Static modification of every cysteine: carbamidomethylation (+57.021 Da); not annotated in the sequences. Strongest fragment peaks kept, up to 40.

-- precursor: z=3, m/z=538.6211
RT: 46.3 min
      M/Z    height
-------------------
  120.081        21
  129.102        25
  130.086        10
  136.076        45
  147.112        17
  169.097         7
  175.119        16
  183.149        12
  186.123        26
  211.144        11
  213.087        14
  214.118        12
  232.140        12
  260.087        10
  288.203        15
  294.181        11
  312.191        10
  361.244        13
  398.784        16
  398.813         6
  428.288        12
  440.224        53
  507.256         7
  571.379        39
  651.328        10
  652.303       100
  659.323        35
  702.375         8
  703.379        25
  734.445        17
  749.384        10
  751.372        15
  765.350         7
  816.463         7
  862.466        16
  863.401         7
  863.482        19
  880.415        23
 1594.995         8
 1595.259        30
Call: ARPDPDVEYPLTIK
Reliability: 0.99
Modified residues: none
Molecular formula: C73H116N18O23
Precursor mass error: -2.8 ppm
Bonds covered: 7 of 13
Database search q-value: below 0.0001
Taxon: Schistosoma mansoni
Precursor neutral mass: 1612.841 Da
Fragment assignments:
b6	652.303
b4	440.224
Y immonium	136.076
y5	571.379
y1-H2O	129.102
b8	880.415
y7	863.482
y1	147.112
y6	734.445
b7	751.372
int(PD)	213.087
y3	361.244
int(PL-CO)	183.149
int(PLT-H2O)	294.181
int(PL)	211.144
int(PLT)	312.191
y1-NH3	130.086

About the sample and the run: This one is from Schistosoma mansoni. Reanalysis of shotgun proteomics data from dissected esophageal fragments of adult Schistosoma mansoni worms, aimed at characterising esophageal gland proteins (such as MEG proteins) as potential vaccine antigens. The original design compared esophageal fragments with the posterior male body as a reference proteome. Experimental condition: material: esophageal fragment of adult worm; time: adult, 45 days after mouse infection. Peptides were generated by digestion with trypsin. What were the spectra measured on? Q Exactive HF.